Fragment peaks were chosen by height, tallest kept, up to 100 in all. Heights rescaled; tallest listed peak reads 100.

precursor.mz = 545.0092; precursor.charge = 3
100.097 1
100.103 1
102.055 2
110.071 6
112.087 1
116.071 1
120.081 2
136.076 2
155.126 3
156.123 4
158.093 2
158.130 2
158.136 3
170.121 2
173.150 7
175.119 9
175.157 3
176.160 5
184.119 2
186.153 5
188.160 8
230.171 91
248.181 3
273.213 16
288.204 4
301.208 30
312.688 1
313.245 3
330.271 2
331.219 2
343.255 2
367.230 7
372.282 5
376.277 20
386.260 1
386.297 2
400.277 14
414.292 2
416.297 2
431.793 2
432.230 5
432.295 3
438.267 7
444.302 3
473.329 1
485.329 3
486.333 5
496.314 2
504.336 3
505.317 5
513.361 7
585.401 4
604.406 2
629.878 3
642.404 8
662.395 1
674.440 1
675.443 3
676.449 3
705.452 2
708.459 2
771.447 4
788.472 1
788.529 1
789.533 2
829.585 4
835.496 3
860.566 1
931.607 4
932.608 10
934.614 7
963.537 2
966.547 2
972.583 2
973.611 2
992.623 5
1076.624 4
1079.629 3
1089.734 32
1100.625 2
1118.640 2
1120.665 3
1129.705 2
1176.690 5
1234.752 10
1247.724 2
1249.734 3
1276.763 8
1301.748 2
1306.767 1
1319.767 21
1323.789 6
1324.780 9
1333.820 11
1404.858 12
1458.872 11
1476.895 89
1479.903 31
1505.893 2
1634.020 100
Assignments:
mz,ion
376.277,y1
505.317,y2
431.793,y3^2
496.314,y4^2
1120.665,y5
301.208,b1
400.277,b2
513.361,b3
642.404,b4
771.447,b5
973.611,y4-18
273.213,a1
372.282,a2
102.055,immonium E
230.171,tag ion
ID: (tmt)-AVLEEK(tmt)EK(tmt)
Conf.: very high, 99%
Modifications: a TMT 6/10/11-plex tag on the N-terminus, a TMT 6/10/11-plex tag on K6 and a TMT 6/10/11-plex tag on K8 | Theoretical neutral mass: 1632.0067 Da | Precursor error: -0.5 ppm | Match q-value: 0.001 | From protein: Kinectin (KTN1, Q86UP2) | Protein positions: 881-888 | Organism: Homo sapiens

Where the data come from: Biological source: Homo sapiens. Conditions of this sample: strain: iPSC line with NKX2-1 GFP and SFTPC tdTomato reporters; material: iPSC-derived alveolar epithelial type 2 cells; genotype: doxycycline-inducible KRAS G12D in AAVS1; extract: whole proteome; tmt mix: doxycycline vs vehicle. Enzymatic digestion was performed using trypsin. Tandem mass spectra were obtained on Q Exactive HF-X. These are deconvoluted peaks, so an ion of higher charge, the precursor included, can appear at its 1+ m/z.